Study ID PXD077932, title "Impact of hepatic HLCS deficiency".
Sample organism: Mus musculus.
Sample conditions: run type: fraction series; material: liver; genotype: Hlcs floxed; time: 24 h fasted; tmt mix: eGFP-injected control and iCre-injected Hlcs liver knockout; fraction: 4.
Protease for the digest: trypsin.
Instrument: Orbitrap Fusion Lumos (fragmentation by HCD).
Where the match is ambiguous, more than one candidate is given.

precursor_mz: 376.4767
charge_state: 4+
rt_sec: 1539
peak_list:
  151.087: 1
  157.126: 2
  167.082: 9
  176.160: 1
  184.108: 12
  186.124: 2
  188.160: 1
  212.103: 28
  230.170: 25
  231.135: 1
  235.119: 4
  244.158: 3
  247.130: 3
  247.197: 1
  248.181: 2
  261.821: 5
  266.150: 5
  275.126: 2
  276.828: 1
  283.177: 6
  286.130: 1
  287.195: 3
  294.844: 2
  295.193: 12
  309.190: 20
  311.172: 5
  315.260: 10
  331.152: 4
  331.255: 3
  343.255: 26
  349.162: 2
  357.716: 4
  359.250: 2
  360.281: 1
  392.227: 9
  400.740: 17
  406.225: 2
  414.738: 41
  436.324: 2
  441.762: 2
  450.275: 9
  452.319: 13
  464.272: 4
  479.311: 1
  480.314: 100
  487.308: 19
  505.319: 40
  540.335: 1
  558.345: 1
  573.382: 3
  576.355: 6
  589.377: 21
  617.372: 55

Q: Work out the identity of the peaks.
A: y2 +EK[+229.1629] 505.319, y3 +A 576.355, b1 +[+229.1629]-I 343.255, b2 +H 480.314, b3 +H 617.372, b3^2 309.190, b4^2 +P 357.716, b5^2 +N 414.738, b5^3 276.828, b6^2 +V 464.272, y1-NH3 359.250, y2-H2O 487.308, y2-H2O^2 244.158, y3-H2O 558.345, b5-NH3^2 406.225, a1 315.260, a2 452.319, a3 589.377, internal PN-CO 184.108, internal PN 212.103, internal HP 235.119, internal HH-CO 247.130, internal HH 275.126, internal PNV 311.172, internal HPN 349.162, cleaved tag 230.170

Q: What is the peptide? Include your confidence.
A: [+229.1629]-IHHPNVAEK[+229.1629]
Certainty: secure

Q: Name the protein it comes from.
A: Lysyl endopeptidase (Q7M135, Lysobacter enzymogenes), residues 147 to 155 (not unique: other genes encoding it, 1).

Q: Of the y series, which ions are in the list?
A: y2 and y3.